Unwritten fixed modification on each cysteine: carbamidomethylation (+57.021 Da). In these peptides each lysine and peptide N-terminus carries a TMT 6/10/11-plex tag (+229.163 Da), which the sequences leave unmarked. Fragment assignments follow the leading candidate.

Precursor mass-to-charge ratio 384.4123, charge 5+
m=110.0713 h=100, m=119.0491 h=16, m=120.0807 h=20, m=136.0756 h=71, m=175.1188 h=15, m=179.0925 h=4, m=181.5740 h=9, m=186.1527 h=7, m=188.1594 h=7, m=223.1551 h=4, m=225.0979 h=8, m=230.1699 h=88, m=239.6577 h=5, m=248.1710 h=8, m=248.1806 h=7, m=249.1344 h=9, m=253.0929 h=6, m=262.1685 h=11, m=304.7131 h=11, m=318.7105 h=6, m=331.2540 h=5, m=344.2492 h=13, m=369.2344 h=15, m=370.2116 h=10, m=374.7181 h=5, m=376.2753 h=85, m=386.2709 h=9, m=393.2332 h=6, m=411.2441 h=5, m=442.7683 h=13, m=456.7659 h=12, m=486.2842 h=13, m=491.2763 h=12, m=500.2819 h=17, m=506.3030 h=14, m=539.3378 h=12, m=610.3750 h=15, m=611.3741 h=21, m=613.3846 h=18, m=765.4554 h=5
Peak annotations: 110.0713 [immonium H] | 120.0807 [immonium F] | 136.0756 [immonium Y] | 225.0979 [internal SH] | 230.1699 [tag ion] | 253.0929 [internal HD] | 262.1685 [b2^2] | 318.7105 [b3^2] | 374.7181 [b4-NH3^2] | 376.2753 [y1] | 386.2709 [b1] | 456.7659 [b5^2] | 491.2763 [b6-H2O^2] | 500.2819 [b6^2] | 506.3030 [b2-NH3] | 539.3378 [y2] | 765.4554 [b4]
Candidates, best first:
- RHLEFSHDQYK: secure
Modifications: only the fixed ones
Elemental formula: C81[13C]8H134N22[15N]2O23
Precursor error: -0.6 ppm
Share of listed intensity explained: 67%
Bonds covered: 8 of 10
Protein: N-acetylneuraminate-9-phosphate synthase (Nans, Q99J77)
Taxon: Mus musculus

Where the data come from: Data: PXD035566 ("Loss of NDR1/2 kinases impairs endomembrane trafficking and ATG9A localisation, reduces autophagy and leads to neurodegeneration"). Sample source (organism): Mus musculus. Sample details: strain: C57BL/6J background; material: hippocampus; time: postnatal day 20; extract: total proteome (phospho-enrichment flow-through), high-pH reversed-phase fraction; tmt mix: 5 control and 5 Ndr1/2 double knockout hippocampi; fraction: high-pH fraction 4. The proteins were cleaved with trypsin. MS/MS on Orbitrap Eclipse, fragmentation by HCD.